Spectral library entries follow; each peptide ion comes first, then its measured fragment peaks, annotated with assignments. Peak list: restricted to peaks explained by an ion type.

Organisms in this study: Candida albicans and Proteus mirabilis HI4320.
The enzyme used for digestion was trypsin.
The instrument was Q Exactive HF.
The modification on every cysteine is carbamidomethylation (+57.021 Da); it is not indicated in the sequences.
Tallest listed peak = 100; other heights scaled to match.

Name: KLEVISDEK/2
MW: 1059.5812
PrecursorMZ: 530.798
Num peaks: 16
129.102 100 y1-H2O
130.086 29 y1-NH3
147.113 39 y1
258.144 28 y2-H2O
276.156 16 y2
342.200 10 int(LEV)
353.218 4 b3-H2O
371.232 4 b3
391.179 4 y3
470.298 4 b4
478.213 19 y4
591.295 7 y5
690.369 7 y6
801.402 4 y7-H2O
819.410 9 y7
932.490 6 y8
Certainty: near certain, 99%

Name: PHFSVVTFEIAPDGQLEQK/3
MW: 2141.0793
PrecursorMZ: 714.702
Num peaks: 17
120.081 100 immonium F
129.102 28 y1-H2O
130.086 14 y1-NH3
147.113 21 y1
235.119 42 b2
258.145 11 y2-NH3
386.200 11 y3-H2O
398.167 31 int(PDGQ)
550.279 21 b5-H2O
568.292 23 b5
667.354 25 b6
702.377 21 y6
750.392 33 b7-H2O
768.403 19 b7
817.410 14 y7
914.456 52 y8
1044.511 28 b9
Certainty: near certain, 99%